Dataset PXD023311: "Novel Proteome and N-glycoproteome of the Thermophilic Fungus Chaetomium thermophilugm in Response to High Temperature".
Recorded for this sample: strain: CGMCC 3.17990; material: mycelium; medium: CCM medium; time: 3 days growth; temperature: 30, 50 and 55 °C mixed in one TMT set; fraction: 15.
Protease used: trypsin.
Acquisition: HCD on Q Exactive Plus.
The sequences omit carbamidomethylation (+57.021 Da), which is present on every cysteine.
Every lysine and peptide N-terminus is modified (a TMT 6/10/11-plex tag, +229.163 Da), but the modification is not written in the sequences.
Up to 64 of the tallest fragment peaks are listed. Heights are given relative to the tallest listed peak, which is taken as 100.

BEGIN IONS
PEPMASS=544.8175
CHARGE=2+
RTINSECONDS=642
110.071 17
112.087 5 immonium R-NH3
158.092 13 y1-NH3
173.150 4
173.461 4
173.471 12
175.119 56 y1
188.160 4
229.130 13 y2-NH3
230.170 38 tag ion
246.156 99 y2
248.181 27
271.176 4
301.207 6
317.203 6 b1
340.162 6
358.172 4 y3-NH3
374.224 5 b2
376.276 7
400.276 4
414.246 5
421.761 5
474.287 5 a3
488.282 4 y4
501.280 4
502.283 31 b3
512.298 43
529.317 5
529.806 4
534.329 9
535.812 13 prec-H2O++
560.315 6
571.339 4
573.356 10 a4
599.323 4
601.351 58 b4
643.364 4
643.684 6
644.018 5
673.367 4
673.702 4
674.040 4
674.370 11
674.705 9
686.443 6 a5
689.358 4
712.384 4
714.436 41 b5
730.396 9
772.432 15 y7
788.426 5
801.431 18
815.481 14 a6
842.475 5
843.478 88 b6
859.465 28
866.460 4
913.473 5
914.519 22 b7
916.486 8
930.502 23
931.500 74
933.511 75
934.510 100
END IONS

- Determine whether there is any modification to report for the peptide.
  No reportable modification.

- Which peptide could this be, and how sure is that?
  SGQVLEAR (0.99)